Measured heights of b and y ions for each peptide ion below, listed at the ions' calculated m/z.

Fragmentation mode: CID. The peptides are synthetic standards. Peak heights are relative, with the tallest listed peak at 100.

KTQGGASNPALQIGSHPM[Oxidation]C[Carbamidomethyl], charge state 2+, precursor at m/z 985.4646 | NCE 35
1547.792/100.0 (b16), 1226.566/94.0 (y11), 423.137/79.5 (y3), 896.444/79.5 (b18(2+)),
704.249/71.1 (y6), 744.363/53.0 (b8), 1266.680/53.0 (b13), 945.392/47.0 (y8),
817.333/45.8 (y7), 921.417/45.8 (y18(2+)), 1025.537/39.8 (b11), 1153.596/31.3 (b12),
912.453/22.9 (b10), 1058.476/20.5 (y9), 774.400/19.3 (b16(2+)), 1340.609/19.3 (y12),
1410.734/16.9 (b15), 1427.641/14.5 (y13), 630.321/12.0 (b7), 870.893/12.0 (y17(2+)),
1323.702/12.0 (b14), 647.228/10.8 (y5), 822.926/10.8 (b17(2+)), 543.289/9.6 (b6),
1612.721/8.4 (y16), 560.196/7.2 (y4), 705.870/7.2 (b15(2+)), 806.864/6.0 (y16(2+)),
841.416/6.0 (b9), 1129.513/4.8 (y10), 326.084/3.6 (y2), 565.260/3.6 (y10(2+)),
577.302/3.6 (b12(2+)), 1498.678/3.6 (y14), 1555.699/3.6 (y15), 358.208/2.4 (b3),
415.230/2.4 (b4), 472.251/2.4 (b5), 529.742/2.4 (y9(2+)), 633.844/2.4 (b13(2+)),
714.324/2.4 (y13(2+)), 749.842/2.4 (y14(2+)), 613.786/1.2 (y11(2+)), 778.353/1.2 (y15(2+))

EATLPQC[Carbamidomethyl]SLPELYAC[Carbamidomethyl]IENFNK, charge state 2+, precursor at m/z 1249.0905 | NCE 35
1041.985/100.0 (y17(2+)), 1497.704/69.0 (y12), 1158.525/16.0 (y9), 995.461/15.0 (y8),
1098.527/14.0 (y18(2+)), 924.424/9.0 (y7), 1000.477/7.0 (b9), 1271.609/6.0 (y10),
522.267/5.0 (y4), 651.310/5.0 (y5), 764.394/4.0 (y6), 1339.656/4.0 (b12),
1502.720/4.0 (b13), 1610.788/4.0 (y13), 1697.820/4.0 (y14), 1857.851/4.0 (y15),
887.393/3.0 (b8), 1149.051/2.0 (y19(2+)), 1226.572/2.0 (b11), 1573.757/2.0 (b14),
1975.914/2.0 (b17), 1184.569/1.0 (y20(2+)), 1846.871/1.0 (b16)

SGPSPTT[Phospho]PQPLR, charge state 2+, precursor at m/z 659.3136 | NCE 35
610.367/100.0 (y5), 587.287/44.0 (y10(2+)), 989.482/38.0 (y8), 495.244/28.0 (y8(2+)),
385.256/21.0 (y3), 615.798/20.0 (y11(2+)), 329.146/9.0 (b4), 527.246/8.0 (b6),
538.760/6.0 (y9(2+)), 513.314/5.0 (y4), 791.381/5.0 (y6), 933.371/5.0 (b9),
892.429/4.0 (y7), 1076.514/4.0 (y9), 242.114/2.0 (b3), 426.198/2.0 (b5),
446.718/2.0 (y7(2+)), 708.260/2.0 (b7), 1143.508/2.0 (b11), 288.203/1.0 (y2)

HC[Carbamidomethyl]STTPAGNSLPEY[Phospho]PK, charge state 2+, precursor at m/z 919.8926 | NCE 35
713.291/100.0 (y5), 1252.561/77.0 (y11), 1126.495/58.0 (b11), 1541.688/23.0 (y14),
826.375/16.0 (y6), 587.224/15.0 (b5), 1084.471/14.0 (y9), 1595.620/13.0 (b14),
755.314/10.0 (b7), 298.097/9.0 (b2), 1353.609/8.0 (y12), 1454.656/8.0 (y13),
812.336/7.0 (b8), 1013.411/7.0 (b10), 1352.590/7.0 (b13), 487.195/6.0 (y3),
1155.508/5.0 (y10), 626.784/4.0 (y11(2+)), 677.308/4.0 (y12(2+)), 846.840/4.0 (b15(2+)),
851.363/4.0 (y15(2+)), 486.177/3.0 (b4), 616.238/3.0 (y4), 684.277/3.0 (b6),
1027.450/3.0 (y8), 385.129/2.0 (b3), 612.277/2.0 (b12(2+)), 676.799/2.0 (b13(2+)),
727.832/2.0 (y13(2+)), 913.407/2.0 (y7), 463.693/1.0 (b9(2+)), 507.209/1.0 (b10(2+)),
542.739/1.0 (y9(2+)), 926.378/1.0 (b9), 1223.547/1.0 (b12)

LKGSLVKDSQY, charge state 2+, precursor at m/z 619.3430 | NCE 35
996.500/100.0 (y9), 528.806/66.0 (b10(2+)), 562.801/41.0 (y10(2+)), 640.294/32.0 (y5),
598.392/30.0 (b6), 739.362/29.0 (y6), 841.514/15.0 (b8), 242.186/13.0 (b2),
726.487/12.0 (b7), 852.446/12.0 (y7), 499.324/10.0 (b5), 939.478/10.0 (y8),
928.546/9.0 (b9), 386.240/5.0 (b4), 397.172/5.0 (y3), 1056.605/5.0 (b10),
310.140/3.0 (y2), 470.243/3.0 (y8(2+)), 512.199/3.0 (y4), 299.208/2.0 (b3),
464.777/2.0 (b9(2+)), 182.081/1.0 (y1), 421.261/1.0 (b8(2+))

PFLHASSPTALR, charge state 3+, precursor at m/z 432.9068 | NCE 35
557.341/100.0 (y5), 279.174/87.1 (y5(2+)), 419.216/87.1 (b8(2+)), 526.796/61.3 (y10(2+)),
327.174/58.1 (b6(2+)), 370.690/58.1 (b7(2+)), 495.271/45.2 (b4), 460.288/41.9 (y4),
505.259/41.9 (b10(2+)), 600.330/41.9 (y11(2+)), 283.658/35.5 (b5(2+)), 644.373/35.5 (y6),
359.240/32.3 (y3), 248.139/25.8 (b4(2+)), 470.254/25.8 (y9(2+)), 740.373/22.6 (b7),
401.725/19.4 (y8(2+)), 566.309/19.4 (b5), 731.405/19.4 (y7), 322.690/16.1 (y6(2+)),
175.119/12.9 (y1), 245.128/12.9 (b2), 469.740/12.9 (b9(2+)), 653.341/12.9 (b6),
288.203/9.7 (y2), 358.213/9.7 (b3), 561.801/9.7 (b11(2+)), 366.206/6.5 (y7(2+)),
802.442/3.2 (y8)

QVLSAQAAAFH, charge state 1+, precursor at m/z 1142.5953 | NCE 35
987.526/100.0 (b10), 840.457/51.2 (b9), 915.468/26.7 (y9), 802.384/24.4 (y8),
516.257/15.1 (y5), 769.420/14.0 (b8), 445.219/10.5 (y4), 715.352/10.5 (y7),
627.346/9.3 (b6), 374.182/8.1 (y3), 644.315/7.0 (y6), 698.383/7.0 (b7),
1014.537/3.5 (y10), 499.287/2.3 (b5)

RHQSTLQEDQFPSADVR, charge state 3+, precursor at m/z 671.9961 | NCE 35
870.900/100.0 (b15(2+)), 644.336/87.0 (y6), 685.826/75.0 (b11(2+)), 612.292/55.0 (b10(2+)),
548.263/30.0 (b9(2+)), 791.405/20.0 (y7), 274.187/19.0 (y2), 919.463/13.0 (y8),
851.448/12.0 (b7), 490.749/11.0 (b8(2+)), 646.299/10.0 (y11(2+)), 610.306/9.0 (b5),
723.390/8.0 (b6), 813.387/8.0 (b14(2+)), 920.435/8.0 (b16(2+)), 322.672/7.0 (y6(2+)),
547.283/7.0 (y5), 426.228/6.0 (b7(2+)), 582.270/5.0 (y10(2+)), 777.868/5.0 (b13(2+)),
1370.645/5.0 (b11), 460.251/4.0 (y4), 509.258/4.0 (b4), 734.352/4.0 (b12(2+)),
796.881/4.0 (y14(2+)), 1034.490/4.0 (y9), 1095.518/4.0 (b9), 396.206/3.0 (y7(2+)),
422.226/3.0 (b3), 753.365/3.0 (y13(2+)), 294.167/2.0 (b2), 362.198/2.0 (b6(2+)),
389.214/2.0 (y3), 517.749/2.0 (y9(2+)), 702.841/2.0 (y12(2+)), 929.440/2.0 (y16(2+)),
980.491/2.0 (b8), 1163.533/2.0 (y10), 1223.576/2.0 (b10), 211.617/1.0 (b3(2+))

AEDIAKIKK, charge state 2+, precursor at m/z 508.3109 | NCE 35
408.271/100.0 (y7(2+)), 500.235/77.0 (b5), 741.414/61.0 (b7), 815.535/58.0 (y7),
869.509/51.0 (b8), 316.114/48.0 (b3), 587.424/46.0 (y5), 700.508/35.0 (y6),
201.087/34.0 (b2), 388.292/16.0 (y3), 472.792/16.0 (y8(2+)), 429.198/14.0 (b4),
628.330/12.0 (b6), 147.113/10.0 (y1), 516.387/10.0 (y4), 275.208/9.0 (y2),
435.258/7.0 (b8(2+)), 350.758/5.0 (y6(2+)), 371.211/2.0 (b7(2+)), 294.216/1.0 (y5(2+))

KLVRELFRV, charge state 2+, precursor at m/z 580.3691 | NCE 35
521.830/100.0 (b8(2+)), 534.340/13.0 (y4), 626.398/11.0 (b5), 663.382/10.0 (y5),
886.551/10.0 (b7), 497.356/6.0 (b4), 516.322/6.0 (y8(2+)), 410.245/4.0 (y6(2+)),
421.256/4.0 (y3), 459.780/4.0 (y7(2+)), 739.482/4.0 (b6), 249.182/3.0 (b4(2+)),
443.779/3.0 (b7(2+)), 274.187/1.0 (y2), 341.255/1.0 (b3)

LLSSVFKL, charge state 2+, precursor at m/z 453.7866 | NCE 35
680.398/100.0 (y6), 227.175/34.0 (b2), 388.239/14.0 (b7(2+)), 775.471/14.0 (b7),
407.265/11.0 (y3), 593.366/7.0 (y5), 500.308/5.0 (b5), 647.376/5.0 (b6),
314.207/4.0 (b3), 397.245/4.0 (y7(2+)), 506.334/4.0 (y4), 793.482/4.0 (y7),
260.197/3.0 (y2), 132.102/2.0 (y1), 340.703/2.0 (y6(2+)), 401.239/2.0 (b4)

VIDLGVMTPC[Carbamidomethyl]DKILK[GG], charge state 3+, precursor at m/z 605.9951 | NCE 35
802.413/100.0 (y13(2+)), 688.357/36.0 (y11(2+)), 597.361/22.0 (b6), 494.268/18.0 (y7(2+)),
744.899/18.0 (y12(2+)), 213.160/10.0 (b2), 778.415/10.0 (b14(2+)), 328.187/9.0 (b3),
659.846/8.0 (y10(2+)), 441.271/6.0 (b4), 544.792/6.0 (y8(2+)), 858.955/6.0 (y14(2+)),
987.529/6.0 (y7), 498.292/4.0 (b5), 261.156/3.0 (y1), 665.331/3.0 (b12(2+)),
721.873/3.0 (b13(2+)), 728.401/3.0 (b7), 730.446/3.0 (y5), 244.166/2.0 (y3(2+)),
487.324/2.0 (y3), 615.419/2.0 (y4), 829.449/2.0 (b8), 374.240/1.0 (y2),
890.476/1.0 (y6), 1088.577/1.0 (y8), 1219.617/1.0 (y9)

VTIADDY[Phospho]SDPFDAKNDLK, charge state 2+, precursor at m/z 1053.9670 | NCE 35
1004.433/100.0 (y17(2+)), 688.399/58.0 (y6), 861.848/39.0 (y14(2+)), 1847.737/30.0 (b16),
953.909/29.0 (y16(2+)), 980.914/29.0 (b17(2+)), 1419.535/27.0 (b12), 1492.636/24.0 (y12),
804.335/22.0 (y13(2+)), 945.360/21.0 (b8), 1047.547/21.0 (y9), 746.821/20.0 (y12(2+)),
897.367/20.0 (y15(2+)), 489.267/18.0 (y4), 1162.574/17.0 (y10), 858.328/16.0 (b7),
1249.606/16.0 (y11), 1304.508/15.0 (b11), 1722.689/13.0 (y14), 524.277/12.0 (y9(2+)),
950.494/11.0 (y8), 1607.662/11.0 (y13), 615.298/9.0 (b6), 1060.387/9.0 (b9),
617.362/8.0 (y5), 803.426/8.0 (y7), 809.837/8.0 (b14(2+)), 1490.572/8.0 (b13),
1157.440/7.0 (b10), 924.372/6.0 (b16(2+)), 500.271/5.0 (b5), 1618.667/5.0 (b14),
375.224/4.0 (y3), 385.245/4.0 (b4), 1960.821/4.0 (b17), 625.307/3.0 (y11(2+)),
1793.727/3.0 (y15), 581.791/2.0 (y10(2+)), 1732.710/1.0 (b15), 1906.811/1.0 (y16)

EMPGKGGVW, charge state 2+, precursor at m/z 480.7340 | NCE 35
350.692/100.0 (y7(2+)), 700.378/29.0 (y7), 415.165/11.0 (b4), 261.090/8.0 (b2),
205.097/7.0 (y1), 416.213/4.0 (y8(2+)), 756.371/4.0 (b8), 418.208/3.0 (y4),
300.644/2.0 (b6(2+)), 546.303/2.0 (y5), 603.325/1.0 (y6)